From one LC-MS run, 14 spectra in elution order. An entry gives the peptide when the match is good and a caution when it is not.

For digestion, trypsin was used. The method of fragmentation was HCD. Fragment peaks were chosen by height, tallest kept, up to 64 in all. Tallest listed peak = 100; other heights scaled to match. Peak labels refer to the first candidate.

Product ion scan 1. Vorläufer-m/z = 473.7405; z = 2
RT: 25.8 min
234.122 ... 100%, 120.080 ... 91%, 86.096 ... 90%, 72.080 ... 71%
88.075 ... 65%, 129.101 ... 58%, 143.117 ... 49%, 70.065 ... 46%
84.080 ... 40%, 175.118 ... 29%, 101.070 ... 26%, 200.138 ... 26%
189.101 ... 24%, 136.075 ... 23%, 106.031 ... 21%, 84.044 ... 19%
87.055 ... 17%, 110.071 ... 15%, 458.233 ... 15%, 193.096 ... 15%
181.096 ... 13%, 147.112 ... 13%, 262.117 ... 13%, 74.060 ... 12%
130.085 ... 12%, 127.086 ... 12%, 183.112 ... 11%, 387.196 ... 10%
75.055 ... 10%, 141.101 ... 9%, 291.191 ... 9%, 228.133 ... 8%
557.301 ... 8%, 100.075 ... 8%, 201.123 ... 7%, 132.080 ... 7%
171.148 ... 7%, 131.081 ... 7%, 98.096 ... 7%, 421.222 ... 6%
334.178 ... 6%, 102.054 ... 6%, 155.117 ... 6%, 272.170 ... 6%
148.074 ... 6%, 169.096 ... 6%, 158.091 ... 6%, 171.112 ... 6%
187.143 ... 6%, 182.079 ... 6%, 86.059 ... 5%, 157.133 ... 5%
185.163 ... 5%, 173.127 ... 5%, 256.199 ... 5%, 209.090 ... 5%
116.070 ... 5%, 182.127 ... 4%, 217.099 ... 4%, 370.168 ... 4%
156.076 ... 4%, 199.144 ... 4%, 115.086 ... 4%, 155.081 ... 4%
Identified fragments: 70.065 imm(P) | 72.080 imm(V) | 84.044 imm(Q-17) | 87.055 a1 | 101.070 imm(Q) | 120.080 imm(F) | 158.091 y1-17 | 175.118 y1 | 234.122 a2 | 262.117 b2 | 334.178 y6-18^2+ | 370.168 y3-17 | 387.196 y3 | 458.233 y4 | 557.301 y5
ID: [Carbamidomethyl]-GFQVAPDR, probability 65%

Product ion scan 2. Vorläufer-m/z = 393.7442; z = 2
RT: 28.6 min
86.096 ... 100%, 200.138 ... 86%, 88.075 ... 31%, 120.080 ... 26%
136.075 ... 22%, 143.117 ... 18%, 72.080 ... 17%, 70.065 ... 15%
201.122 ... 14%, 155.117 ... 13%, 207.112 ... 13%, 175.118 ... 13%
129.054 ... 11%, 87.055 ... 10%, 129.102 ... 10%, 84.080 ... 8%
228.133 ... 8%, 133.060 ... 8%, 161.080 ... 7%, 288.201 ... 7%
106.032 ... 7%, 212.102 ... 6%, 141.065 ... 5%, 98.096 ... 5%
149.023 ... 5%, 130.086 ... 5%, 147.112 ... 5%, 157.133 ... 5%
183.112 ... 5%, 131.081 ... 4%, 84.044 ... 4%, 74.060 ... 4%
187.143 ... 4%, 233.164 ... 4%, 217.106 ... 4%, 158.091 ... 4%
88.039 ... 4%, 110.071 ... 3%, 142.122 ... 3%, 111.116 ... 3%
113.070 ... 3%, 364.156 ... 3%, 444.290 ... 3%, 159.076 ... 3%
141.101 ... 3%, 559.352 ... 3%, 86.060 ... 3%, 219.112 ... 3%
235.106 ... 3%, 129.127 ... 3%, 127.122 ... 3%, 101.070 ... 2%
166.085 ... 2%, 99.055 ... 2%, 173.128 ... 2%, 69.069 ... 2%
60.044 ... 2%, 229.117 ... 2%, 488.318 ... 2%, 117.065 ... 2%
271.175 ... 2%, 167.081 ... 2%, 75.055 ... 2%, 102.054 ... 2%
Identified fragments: 72.080 imm(V) | 74.060 imm(T) | 86.096 imm(L/I) | 87.055 a1 | 158.091 y1-17 | 173.128 int. TV-28 | 175.118 y1 | 183.112 int. TV-18 | 200.138 a2 | 201.122 int. TV | 228.133 b2 | 271.175 a3 | 288.201 y2 | 488.318 y4 | 559.352 y5
ID: [Carbamidomethyl]-GLATVIR, probability 30%; SIQAVLR, probability 15%
More than one sequence is compatible with the scan.

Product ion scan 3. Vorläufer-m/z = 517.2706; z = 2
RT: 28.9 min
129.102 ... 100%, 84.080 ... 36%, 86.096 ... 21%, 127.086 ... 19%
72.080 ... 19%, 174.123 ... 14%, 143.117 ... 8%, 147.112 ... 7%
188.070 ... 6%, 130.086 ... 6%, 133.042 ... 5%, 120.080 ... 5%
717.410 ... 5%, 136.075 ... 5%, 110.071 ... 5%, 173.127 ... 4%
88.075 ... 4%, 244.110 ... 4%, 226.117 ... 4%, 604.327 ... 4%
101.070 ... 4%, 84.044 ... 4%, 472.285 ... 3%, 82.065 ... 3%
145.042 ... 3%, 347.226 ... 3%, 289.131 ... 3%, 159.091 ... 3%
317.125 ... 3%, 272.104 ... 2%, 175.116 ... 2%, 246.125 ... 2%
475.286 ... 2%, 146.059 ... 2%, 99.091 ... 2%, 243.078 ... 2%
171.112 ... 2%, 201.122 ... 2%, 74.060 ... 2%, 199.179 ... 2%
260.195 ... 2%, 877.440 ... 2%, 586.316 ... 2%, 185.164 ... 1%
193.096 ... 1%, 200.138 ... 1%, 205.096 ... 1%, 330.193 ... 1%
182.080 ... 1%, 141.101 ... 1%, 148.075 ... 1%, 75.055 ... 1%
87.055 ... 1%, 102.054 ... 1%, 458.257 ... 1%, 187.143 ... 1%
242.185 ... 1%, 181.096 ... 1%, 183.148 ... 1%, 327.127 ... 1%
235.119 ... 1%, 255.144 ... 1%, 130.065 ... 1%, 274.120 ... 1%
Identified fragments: 72.080 imm(V) | 84.044 imm(E-18) | 84.080 imm(K-17) | 86.096 imm(L/I) | 101.070 imm(Q) | 102.054 imm(E) | 129.102 a1 | 130.086 y1-17 | 133.042 imm(C(cam)) | 147.112 y1 | 173.127 int. SL-28 | 201.122 int. SL | 242.185 y2-18 | 246.125 int. C[Carbamidomethyl]L-28 | 260.195 y2 | 274.120 int. C[Carbamidomethyl]L | 289.131 a2 | 317.125 b2 | 347.226 y3 | 458.257 y4-17 | 475.286 y4 | 586.316 y5-18 | 604.327 y5 | 717.410 y6 | 877.440 y7
ID: [Carbamidomethyl]-VC[Carbamidomethyl]LEQSLK, probability 75%

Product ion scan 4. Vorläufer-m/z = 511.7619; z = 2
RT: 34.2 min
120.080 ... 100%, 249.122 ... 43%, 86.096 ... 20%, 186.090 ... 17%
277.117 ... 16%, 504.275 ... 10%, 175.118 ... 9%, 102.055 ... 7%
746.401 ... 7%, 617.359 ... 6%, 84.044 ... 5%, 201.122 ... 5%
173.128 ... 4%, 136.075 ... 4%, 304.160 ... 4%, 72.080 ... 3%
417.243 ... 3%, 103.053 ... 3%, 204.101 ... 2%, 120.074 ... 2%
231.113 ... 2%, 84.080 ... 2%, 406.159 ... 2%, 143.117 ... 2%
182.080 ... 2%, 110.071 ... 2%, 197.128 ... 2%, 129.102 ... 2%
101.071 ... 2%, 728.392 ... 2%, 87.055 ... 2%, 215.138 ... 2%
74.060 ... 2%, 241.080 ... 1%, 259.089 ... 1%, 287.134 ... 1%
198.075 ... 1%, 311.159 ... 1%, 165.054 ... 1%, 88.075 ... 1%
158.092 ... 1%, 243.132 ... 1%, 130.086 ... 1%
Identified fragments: 84.044 imm(E-18) | 86.096 imm(L/I) | 102.055 imm(E) | 120.080 imm(F) | 158.092 y1-17 | 173.128 int. LS-28 | 175.118 y1 | 201.122 int. LS | 215.138 int. EL-28 | 241.080 int. EE-18 | 243.132 int. EL | 249.122 a2 | 259.089 int. EE | 277.117 b2 | 287.134 y2-17 | 304.160 y2 | 406.159 b3 | 417.243 y3 | 504.275 y4 | 617.359 y5 | 728.392 y6-18 | 746.401 y6
ID: FEELSLER, probability 99%
Backbone bonds with an ion: 6 of 7
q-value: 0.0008

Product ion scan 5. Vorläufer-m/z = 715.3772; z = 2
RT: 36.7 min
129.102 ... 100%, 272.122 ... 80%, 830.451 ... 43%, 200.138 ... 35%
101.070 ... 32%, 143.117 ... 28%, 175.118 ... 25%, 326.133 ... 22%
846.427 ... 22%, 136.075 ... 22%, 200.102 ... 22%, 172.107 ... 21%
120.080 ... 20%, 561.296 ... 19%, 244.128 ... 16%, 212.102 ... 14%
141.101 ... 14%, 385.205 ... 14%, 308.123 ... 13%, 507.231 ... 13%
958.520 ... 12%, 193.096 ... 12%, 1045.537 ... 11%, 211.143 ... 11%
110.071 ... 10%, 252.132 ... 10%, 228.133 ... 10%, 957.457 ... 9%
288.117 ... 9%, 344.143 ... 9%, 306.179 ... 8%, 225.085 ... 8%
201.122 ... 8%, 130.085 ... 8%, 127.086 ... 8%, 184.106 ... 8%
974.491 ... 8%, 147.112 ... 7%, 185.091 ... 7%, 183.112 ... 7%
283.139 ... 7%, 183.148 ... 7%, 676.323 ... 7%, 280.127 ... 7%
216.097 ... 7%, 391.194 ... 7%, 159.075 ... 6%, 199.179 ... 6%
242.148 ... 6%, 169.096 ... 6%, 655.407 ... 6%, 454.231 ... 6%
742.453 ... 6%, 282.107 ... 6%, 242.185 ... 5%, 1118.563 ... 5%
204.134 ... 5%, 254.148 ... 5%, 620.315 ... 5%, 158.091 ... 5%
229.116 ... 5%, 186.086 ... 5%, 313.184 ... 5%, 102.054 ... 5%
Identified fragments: 101.070 imm(Q) | 129.102 a1 | 158.091 y1-17 | 175.118 y1 | 244.128 a2 | 272.122 b2 | 385.205 b3 | 454.231 b4-18 | 507.231 y4 | 620.315 y5 | 830.451 y7 | 1045.537 y9
ID: [Carbamidomethyl]-VDLSQPLIATC[Carbamidomethyl]R, probability 65%; VD[Carbamidomethyl]LSQPLIATC[Carbamidomethyl]R, probability 5%
Same sequence; the site is what is uncertain.

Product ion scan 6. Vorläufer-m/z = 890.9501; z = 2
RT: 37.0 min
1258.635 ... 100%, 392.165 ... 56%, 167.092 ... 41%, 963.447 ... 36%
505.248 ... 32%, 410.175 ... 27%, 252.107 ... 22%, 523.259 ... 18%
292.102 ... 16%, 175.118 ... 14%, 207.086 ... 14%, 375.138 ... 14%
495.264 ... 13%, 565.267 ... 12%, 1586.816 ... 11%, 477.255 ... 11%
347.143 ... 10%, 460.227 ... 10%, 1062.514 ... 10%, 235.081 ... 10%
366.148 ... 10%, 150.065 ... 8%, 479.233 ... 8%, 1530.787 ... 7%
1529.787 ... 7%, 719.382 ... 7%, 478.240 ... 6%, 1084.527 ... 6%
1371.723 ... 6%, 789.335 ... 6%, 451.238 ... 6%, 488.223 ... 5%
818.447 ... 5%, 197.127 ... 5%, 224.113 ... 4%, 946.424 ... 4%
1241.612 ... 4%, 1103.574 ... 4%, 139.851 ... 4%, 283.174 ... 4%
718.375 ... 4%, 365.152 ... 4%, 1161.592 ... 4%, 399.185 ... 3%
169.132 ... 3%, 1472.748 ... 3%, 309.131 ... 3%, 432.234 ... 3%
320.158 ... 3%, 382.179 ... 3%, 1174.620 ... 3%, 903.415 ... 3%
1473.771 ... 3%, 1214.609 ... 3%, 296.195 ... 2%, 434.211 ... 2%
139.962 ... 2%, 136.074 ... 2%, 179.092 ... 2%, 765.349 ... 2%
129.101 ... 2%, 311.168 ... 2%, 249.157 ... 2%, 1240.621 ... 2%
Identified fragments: 167.092 a1 | 169.132 int. PV-28 | 175.118 y1 | 197.127 int. PV | 224.113 a2 | 252.107 b2 | 296.195 int. PVV | 309.131 b3 | 382.179 a4 | 392.165 b4-18 | 399.185 int. PTAE | 410.175 b4 | 495.264 a5 | 505.248 b5-18 | 523.259 b5 | 565.267 y4 | 719.382 b7 | 765.349 y6 | 818.447 b8 | 946.424 y8-17 | 963.447 y8 | 1062.514 y9 | 1161.592 y10 | 1240.621 y11-18 | 1241.612 y11-17 | 1258.635 y11 | 1371.723 y12 | 1529.787 y14 | 1530.787 y14 M+1 | 1586.816 y15
ID: [Carbamidomethyl]-HGGTIPVVPTAEFQDR, probability 75%; H[Carbamidomethyl]GGTIPVVPTAEFQDR, probability 10%
Same sequence; the site is what is uncertain.

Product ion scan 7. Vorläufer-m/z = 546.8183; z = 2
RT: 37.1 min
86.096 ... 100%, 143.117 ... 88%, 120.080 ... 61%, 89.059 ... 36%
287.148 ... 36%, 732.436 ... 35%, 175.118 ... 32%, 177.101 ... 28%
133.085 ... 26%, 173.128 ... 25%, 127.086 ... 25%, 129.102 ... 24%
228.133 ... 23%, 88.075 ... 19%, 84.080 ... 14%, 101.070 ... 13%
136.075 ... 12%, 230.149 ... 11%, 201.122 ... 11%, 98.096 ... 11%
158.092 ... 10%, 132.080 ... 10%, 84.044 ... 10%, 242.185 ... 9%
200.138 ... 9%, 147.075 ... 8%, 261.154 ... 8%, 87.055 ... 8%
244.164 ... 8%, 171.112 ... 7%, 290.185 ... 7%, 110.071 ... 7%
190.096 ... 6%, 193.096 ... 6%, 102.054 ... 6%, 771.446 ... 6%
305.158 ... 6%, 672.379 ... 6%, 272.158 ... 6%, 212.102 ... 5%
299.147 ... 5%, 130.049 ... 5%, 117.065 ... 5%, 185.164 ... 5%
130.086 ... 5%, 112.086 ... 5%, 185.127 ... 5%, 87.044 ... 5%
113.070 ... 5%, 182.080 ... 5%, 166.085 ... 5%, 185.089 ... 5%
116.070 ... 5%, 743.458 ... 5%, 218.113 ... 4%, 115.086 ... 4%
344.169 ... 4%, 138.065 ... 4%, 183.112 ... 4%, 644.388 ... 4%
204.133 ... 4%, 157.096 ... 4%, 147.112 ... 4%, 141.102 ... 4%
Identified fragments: 86.096 imm(L/I) | 112.086 imm(R-17) | 120.080 imm(F) | 158.092 y1-17 | 175.118 y1 | 177.101 a1 | 305.158 y2-17 | 344.169 b2-17 | 644.388 a5 | 672.379 b5 | 732.436 y6 | 743.458 a6 | 771.446 b6
ID: [Carbamidomethyl]-FRPTLVFR, probability 45%

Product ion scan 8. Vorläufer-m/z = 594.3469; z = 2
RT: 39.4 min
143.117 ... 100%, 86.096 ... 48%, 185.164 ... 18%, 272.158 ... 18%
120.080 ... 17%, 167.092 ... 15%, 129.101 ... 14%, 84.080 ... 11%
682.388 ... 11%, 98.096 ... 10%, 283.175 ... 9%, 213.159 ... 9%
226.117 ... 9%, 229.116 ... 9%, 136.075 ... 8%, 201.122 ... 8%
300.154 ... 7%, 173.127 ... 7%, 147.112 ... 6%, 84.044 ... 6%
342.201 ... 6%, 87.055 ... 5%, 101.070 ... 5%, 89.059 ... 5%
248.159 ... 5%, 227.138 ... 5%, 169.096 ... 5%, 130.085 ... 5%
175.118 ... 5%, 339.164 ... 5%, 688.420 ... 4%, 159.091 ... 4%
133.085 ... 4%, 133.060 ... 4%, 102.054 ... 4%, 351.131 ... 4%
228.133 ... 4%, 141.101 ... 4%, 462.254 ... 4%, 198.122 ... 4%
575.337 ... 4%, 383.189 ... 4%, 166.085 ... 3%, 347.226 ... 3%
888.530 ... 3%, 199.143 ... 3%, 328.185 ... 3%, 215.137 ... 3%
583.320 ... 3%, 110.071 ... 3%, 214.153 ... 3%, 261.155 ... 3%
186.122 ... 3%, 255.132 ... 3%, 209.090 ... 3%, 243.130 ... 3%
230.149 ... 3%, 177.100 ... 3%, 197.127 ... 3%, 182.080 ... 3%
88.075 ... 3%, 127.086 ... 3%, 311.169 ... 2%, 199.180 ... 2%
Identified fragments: 84.044 imm(E-18) | 84.080 imm(K-17) | 86.096 imm(L/I) | 102.054 imm(E) | 129.101 y1-18 | 130.085 y1-17 | 143.117 a1 | 147.112 y1 | 173.127 int. TV-28 | 185.164 int. VI-28 | 201.122 int. TV | 213.159 int. VI | 229.116 int. LD | 230.149 y2-18 | 248.159 y2 | 272.158 a2 | 300.154 b2 | 328.185 int. LDV | 342.201 int. ILD | 347.226 y3 | 383.189 b3-18 | 462.254 y4 | 575.337 y5 | 688.420 y6 | 888.530 y8
ID: [Carbamidomethyl]-LETVILDVTK, probability 70%

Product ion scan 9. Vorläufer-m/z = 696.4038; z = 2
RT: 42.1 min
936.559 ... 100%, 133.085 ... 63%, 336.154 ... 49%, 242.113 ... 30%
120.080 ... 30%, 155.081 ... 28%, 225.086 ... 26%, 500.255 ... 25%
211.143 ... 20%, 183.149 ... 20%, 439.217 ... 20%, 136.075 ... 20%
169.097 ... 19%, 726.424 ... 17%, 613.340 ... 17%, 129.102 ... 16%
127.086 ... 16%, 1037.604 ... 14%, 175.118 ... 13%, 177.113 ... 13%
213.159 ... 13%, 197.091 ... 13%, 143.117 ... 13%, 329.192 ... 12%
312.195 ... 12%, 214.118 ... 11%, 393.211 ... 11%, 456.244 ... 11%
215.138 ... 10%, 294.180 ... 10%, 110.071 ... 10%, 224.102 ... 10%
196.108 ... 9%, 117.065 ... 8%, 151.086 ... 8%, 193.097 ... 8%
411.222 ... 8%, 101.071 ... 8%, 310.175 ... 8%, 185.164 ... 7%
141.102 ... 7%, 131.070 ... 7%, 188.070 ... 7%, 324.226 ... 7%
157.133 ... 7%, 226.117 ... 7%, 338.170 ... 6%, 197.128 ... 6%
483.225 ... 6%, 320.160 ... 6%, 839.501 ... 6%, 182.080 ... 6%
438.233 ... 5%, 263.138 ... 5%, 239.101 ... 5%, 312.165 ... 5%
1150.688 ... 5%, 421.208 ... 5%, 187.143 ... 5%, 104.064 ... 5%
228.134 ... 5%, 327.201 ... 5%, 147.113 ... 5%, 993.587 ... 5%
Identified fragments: 117.065 a1 | 175.118 y1 | 214.118 a2 | 224.102 b2-18 | 242.113 b2 | 312.165 y3-17 | 324.226 int. PIL | 327.201 a3 | 329.192 y3 | 438.233 b4-18 | 456.244 b4 | 483.225 y5-17 | 500.255 y5 | 613.340 y6 | 726.424 y7 | 839.501 y8 | 936.559 y9 | 1037.604 y10 | 1150.688 y11
ID: [Carbamidomethyl]-SPLTPILLGNPGR, probability 65%

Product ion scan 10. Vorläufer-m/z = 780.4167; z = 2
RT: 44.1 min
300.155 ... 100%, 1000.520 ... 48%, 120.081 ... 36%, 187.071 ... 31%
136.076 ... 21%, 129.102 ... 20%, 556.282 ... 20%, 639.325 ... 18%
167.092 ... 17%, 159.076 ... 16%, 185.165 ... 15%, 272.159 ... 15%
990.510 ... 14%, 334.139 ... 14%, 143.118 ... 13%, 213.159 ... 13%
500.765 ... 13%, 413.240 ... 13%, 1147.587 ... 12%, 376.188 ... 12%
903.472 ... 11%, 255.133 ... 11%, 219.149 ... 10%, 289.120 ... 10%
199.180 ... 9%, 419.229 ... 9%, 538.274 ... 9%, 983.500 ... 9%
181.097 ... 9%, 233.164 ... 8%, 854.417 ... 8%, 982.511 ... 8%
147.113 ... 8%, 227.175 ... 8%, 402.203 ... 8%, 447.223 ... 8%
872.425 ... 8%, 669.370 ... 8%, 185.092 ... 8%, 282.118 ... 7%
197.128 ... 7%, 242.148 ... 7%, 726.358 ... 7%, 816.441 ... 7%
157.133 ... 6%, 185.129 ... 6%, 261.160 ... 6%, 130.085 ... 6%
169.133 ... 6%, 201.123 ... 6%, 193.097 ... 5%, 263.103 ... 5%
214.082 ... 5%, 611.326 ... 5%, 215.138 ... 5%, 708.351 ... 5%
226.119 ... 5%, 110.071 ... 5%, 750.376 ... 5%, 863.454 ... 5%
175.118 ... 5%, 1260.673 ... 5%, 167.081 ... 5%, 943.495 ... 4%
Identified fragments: 110.071 imm(H) | 120.081 imm(F) | 129.102 y1-18 | 130.085 y1-17 | 147.113 y1 | 157.133 int. AI-28 | 159.076 a2 | 167.081 int. PS-18 | 185.092 int. PS | 185.129 int. AI | 187.071 b2 | 199.180 int. IL-28 | 227.175 int. IL | 233.164 int. LF-28 | 261.160 int. LF | 272.159 a3 | 282.118 int. H[Carbamidomethyl]S | 300.155 b3 | 413.240 b4 | 500.765 y8^2+ | 538.274 y4-18 | 556.282 y4 | 639.325 int. PSFIH[Carbamidomethyl] | 669.370 y5 | 726.358 int. PSFIH[Carbamidomethyl]S | 816.441 y6 | 903.472 y7 | 982.511 y8-18 | 983.500 y8-17 | 1000.520 y8 | 1147.587 y9 | 1260.673 y10
ID: DAILFPSFIH[Carbamidomethyl]SQK, probability 30%; DALLFPSFIH[Carbamidomethyl]SQK, probability 30%
I/L variants: identical fragment masses.

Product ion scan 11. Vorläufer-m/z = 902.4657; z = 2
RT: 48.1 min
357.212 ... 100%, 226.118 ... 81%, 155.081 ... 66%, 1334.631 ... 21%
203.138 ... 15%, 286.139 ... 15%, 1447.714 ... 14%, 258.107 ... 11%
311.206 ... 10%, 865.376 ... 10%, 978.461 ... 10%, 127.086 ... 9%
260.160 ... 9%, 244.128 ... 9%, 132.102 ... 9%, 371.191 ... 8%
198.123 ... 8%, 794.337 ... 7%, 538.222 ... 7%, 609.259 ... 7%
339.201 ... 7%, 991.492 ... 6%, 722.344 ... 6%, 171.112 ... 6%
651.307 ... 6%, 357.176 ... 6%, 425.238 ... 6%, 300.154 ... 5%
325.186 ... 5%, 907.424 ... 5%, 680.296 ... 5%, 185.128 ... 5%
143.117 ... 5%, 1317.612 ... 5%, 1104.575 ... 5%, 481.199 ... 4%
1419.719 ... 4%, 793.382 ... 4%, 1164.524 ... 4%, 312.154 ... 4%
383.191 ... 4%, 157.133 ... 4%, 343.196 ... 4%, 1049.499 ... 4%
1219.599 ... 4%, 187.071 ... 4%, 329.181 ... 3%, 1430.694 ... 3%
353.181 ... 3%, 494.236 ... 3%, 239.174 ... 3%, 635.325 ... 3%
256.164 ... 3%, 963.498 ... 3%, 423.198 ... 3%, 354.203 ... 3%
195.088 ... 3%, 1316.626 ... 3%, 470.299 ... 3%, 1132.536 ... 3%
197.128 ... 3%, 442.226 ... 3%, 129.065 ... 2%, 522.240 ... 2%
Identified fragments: 132.102 y1 | 143.117 a2 | 171.112 b2 | 185.128 y2-18 | 203.138 y2 | 226.118 int. PGA | 256.164 int. ALA | 258.107 int. ADA | 260.160 y3 | 286.139 b3 | 300.154 int. DAL | 329.181 a4 | 339.201 y4-18 | 357.176 b4 | 357.212 y4 | 371.191 int. ADAL | 383.191 int. DLPG | 423.198 int. GHLD | 470.299 y5 | 481.199 int. HLDD | 963.498 a11 | 991.492 b11 | 1104.575 b12 | 1219.599 b13 | 1316.626 b14-18 | 1317.612 b14-17 | 1334.631 b14 | 1419.719 a15 | 1430.694 b15-17 | 1447.714 b15
ID: VADALANAAGHLDDLPGAL, probability 99%
Backbone bonds with an ion: 11 of 18
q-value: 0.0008

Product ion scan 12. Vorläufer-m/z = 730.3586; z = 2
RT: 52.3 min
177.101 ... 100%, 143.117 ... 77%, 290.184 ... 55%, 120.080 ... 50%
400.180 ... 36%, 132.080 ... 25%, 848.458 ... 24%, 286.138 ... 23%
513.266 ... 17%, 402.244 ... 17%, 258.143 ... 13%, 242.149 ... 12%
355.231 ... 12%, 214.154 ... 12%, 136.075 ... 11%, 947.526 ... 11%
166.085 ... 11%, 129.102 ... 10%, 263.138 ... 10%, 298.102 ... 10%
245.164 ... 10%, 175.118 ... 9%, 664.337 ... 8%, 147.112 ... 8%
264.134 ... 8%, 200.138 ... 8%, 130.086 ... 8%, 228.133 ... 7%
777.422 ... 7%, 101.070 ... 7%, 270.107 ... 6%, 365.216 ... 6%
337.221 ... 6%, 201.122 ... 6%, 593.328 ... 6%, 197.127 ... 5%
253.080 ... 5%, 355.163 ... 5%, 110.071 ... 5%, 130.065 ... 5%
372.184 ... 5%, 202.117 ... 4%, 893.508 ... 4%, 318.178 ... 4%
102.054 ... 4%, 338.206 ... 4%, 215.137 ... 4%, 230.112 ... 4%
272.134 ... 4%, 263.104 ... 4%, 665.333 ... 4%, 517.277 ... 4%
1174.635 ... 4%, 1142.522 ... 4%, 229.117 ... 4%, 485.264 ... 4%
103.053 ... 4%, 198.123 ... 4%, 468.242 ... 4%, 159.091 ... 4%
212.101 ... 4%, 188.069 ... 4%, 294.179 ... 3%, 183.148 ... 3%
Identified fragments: 120.080 imm(F) | 129.102 y1-18 | 130.086 y1-17 | 147.112 y1 | 177.101 a1 | 290.184 a2 | 294.179 y2 | 318.178 b2 | 365.216 y3 | 593.328 y5 | 1142.522 y10
ID: [Carbamidomethyl]-FLDTAFDLDAFK, probability 40%

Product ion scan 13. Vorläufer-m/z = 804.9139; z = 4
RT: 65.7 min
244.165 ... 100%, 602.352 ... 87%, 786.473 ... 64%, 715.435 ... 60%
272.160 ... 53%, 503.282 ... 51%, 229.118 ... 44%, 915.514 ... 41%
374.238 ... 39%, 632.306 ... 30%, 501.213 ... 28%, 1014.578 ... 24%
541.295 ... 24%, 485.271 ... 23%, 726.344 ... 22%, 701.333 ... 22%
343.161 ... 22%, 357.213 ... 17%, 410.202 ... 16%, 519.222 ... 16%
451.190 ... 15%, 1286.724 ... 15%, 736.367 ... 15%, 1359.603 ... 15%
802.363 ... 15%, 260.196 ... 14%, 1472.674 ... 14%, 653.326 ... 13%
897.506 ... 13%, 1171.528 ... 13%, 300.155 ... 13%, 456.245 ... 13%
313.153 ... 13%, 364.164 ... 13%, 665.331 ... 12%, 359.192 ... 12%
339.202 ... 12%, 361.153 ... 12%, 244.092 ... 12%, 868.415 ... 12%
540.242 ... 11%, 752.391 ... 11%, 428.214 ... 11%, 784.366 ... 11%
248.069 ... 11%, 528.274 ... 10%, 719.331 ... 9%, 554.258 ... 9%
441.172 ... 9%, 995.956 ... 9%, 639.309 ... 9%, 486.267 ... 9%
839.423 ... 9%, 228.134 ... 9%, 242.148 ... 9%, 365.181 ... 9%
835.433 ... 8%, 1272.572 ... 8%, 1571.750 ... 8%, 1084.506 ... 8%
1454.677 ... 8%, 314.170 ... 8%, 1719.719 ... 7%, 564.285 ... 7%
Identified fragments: 228.134 int. NL | 229.118 int. DL | 244.092 int. EN | 244.165 a2 | 248.069 int. SC[Carbamidomethyl] | 260.196 y2 | 272.160 b2 | 300.155 int. VEA | 314.170 int. EAI | 343.161 int. VEN | 357.213 y3-17 | 359.192 b3 | 361.153 int. LSC[Carbamidomethyl] | 374.238 y3 | 441.172 int. HSTD | 456.245 int. IVEN | 485.271 y4-18 | 501.213 b4-18 | 503.282 y4 | 519.222 b4 | 602.352 y5 | 632.306 b5 | 701.333 b6-18 | 715.435 y6 | 719.331 b6 | 786.473 y7 | 897.506 y8-18 | 915.514 y8 | 995.956 b19^2+ | 1014.578 y9
ID: [Carbamidomethyl]-TLSC[Carbamidomethyl]LSTSTDAASVVHSTDLVVEAIVENLK, probability 40%

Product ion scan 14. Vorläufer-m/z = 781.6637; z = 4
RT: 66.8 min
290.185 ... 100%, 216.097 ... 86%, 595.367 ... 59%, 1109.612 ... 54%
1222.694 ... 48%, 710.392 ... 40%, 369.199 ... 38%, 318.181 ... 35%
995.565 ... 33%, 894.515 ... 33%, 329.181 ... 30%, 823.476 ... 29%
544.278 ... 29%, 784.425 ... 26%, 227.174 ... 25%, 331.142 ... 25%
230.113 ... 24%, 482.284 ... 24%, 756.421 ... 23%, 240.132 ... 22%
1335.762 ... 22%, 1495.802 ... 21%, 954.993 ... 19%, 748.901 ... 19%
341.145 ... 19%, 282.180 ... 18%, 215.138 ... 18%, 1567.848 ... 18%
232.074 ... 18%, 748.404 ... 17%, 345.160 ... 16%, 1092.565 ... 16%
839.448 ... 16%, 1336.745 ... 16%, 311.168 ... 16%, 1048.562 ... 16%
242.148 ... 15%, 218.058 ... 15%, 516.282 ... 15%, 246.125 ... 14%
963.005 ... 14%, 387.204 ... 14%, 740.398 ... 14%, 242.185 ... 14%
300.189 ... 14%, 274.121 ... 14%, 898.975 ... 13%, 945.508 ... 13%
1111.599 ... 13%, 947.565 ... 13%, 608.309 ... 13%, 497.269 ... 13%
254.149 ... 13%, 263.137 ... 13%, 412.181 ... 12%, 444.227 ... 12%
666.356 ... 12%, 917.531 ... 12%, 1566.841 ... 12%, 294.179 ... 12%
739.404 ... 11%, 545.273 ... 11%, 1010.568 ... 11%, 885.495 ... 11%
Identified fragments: 216.097 b2 | 218.058 int. C[Carbamidomethyl]G | 227.174 int. LL | 230.113 int. TQ | 232.074 int. AC[Carbamidomethyl] | 242.148 int. QL | 246.125 int. LC[Carbamidomethyl]-28 | 274.121 int. LC[Carbamidomethyl] | 282.180 int. SVL-18 | 300.189 int. SVL | 311.168 b3-18 | 329.181 b3 | 331.142 int. LC[Carbamidomethyl]G | 345.160 int. AC[Carbamidomethyl]I | 369.199 y2 | 387.204 int. LLC[Carbamidomethyl] | 444.227 int. LLC[Carbamidomethyl]G | 482.284 y3 | 544.278 b5 | 595.367 y4 | 710.392 y5 | 739.404 b7-17 | 748.404 y12^2+ | 748.901 y12^2+ M+1 | 756.421 b7 | 823.476 y6 | 839.448 y14-17^2+ | 894.515 y7 | 963.005 y16^2+ | 995.565 y8 | 1092.565 y9-17 | 1109.612 y9 | 1222.694 y10 | 1335.762 y11 | 1495.802 y12 | 1566.841 y13 | 1567.848 y13 M+1
ID: SQLQSVLLC[Carbamidomethyl]GIETQAC[Carbamidomethyl]ILNTALDLLH[Carbamidomethyl]R, probability 75%